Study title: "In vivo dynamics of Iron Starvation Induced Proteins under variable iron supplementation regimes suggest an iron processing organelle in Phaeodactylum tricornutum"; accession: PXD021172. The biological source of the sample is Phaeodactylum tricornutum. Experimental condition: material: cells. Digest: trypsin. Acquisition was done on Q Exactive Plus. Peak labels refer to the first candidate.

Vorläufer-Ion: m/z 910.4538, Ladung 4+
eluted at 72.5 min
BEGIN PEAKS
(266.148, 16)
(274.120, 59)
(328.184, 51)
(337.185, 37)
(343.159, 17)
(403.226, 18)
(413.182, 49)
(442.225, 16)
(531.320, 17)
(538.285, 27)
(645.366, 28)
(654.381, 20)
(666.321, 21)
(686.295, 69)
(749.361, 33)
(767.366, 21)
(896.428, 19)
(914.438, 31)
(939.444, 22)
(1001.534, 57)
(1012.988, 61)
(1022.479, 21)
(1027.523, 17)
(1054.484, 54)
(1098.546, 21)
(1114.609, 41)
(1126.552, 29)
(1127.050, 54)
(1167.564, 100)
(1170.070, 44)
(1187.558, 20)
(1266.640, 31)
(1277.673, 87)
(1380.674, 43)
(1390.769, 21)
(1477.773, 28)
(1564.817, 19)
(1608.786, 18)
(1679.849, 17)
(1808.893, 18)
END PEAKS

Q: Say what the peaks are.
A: [(403.23, "y3"), (531.32, "y4"), (645.37, "y5"), (1001.53, "y8"), (1114.61, "y9"), (1277.67, "y10"), (1390.77, "y11"), (1477.77, "y12"), (1564.82, "y13"), (1679.85, "y14"), (1808.89, "y15"), (1012.99, "y17(2+)"), (1126.55, "y20(2+)"), (1170.07, "y21(2+)"), (274.12, "b2"), (686.30, "b6"), (939.44, "b9"), (1187.56, "b11"), (896.43, "y15-NH3(2+)"), (1022.48, "b10-H2O"), (266.15, "int PPA"), (413.18, "int PPAM(ox)"), (1127.05, "y20(2+) 13C")]

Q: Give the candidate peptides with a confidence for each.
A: C(cam)LPPAM(ox)PGVTFLSGGISEEDSSIYLNEINKIDR
Estimated probability: 90%
Other candidates: nothing close

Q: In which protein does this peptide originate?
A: Fructose-bisphosphate aldolase (PTTT1_LOCUS32961, A0A8J9TRB0), residues 204 to 236.